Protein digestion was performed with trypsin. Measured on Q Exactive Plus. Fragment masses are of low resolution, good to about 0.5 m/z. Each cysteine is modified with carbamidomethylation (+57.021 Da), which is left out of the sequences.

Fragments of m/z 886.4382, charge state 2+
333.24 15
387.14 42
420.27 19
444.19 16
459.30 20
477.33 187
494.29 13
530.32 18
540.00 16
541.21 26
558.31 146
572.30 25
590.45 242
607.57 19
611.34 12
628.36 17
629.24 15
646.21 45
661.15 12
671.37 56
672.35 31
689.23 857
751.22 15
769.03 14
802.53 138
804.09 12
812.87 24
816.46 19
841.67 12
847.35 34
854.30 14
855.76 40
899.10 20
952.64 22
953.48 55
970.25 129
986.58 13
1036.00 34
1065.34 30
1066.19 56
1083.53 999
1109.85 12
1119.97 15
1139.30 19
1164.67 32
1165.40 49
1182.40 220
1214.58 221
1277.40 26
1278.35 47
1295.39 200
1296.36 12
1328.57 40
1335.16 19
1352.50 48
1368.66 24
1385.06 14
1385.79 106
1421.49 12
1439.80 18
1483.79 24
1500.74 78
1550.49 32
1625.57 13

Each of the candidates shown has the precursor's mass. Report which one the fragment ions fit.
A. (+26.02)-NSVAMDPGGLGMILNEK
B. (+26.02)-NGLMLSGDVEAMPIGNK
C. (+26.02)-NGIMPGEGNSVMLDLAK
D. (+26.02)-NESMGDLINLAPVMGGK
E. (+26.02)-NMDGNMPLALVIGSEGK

Candidate E: (+26.02)-NMDGNMPLALVIGSEGK.

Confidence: high
Peak identities:
  387.14 b3
  477.33 y5
  541.21 b5-NH3
  558.31 b5
  572.30 y6-H2O
  590.45 y6
  689.23 b6 or y7
  802.53 y8
  953.48 b9-NH3
  970.25 b9
  1065.34 b10-H2O
  1083.53 y11
  1164.67 b11-H2O
  1165.40 b11-NH3
  1182.40 b11
  1214.58 y12
  1295.39 b12
  1296.36 b12 M+1
  1328.57 y13
  1352.50 b13
  1368.66 y14-NH3
  1385.79 y14
  1483.79 y15-NH3
  1500.74 y15